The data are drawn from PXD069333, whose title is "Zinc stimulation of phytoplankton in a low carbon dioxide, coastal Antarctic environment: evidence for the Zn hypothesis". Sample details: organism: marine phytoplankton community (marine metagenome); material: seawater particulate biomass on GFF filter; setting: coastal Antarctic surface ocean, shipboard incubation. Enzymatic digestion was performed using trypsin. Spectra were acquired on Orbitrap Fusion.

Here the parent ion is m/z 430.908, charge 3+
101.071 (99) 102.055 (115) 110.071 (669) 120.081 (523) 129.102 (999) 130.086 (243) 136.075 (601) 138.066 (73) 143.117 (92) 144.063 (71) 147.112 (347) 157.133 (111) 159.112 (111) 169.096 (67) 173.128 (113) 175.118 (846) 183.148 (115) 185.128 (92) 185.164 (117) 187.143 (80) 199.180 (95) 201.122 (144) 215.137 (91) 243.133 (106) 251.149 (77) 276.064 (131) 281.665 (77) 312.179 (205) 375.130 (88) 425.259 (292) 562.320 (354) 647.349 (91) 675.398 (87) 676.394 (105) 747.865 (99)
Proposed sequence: KVDC(+57.02)ILHLHR, 0.99
PTMs: carbamidomethylation on C4 | Elemental formula: C56H95N19O14S | Monoisotopic mass: 1289.7027 Da | Stretches of unproven order: K1-I5
Assignments: 175.118: y1, 110.071: H immonium, 562.320: y4, 425.259: y3, 312.179: y2, 375.130: internal VDC(+57.02), 675.398: y5, 281.665: y4++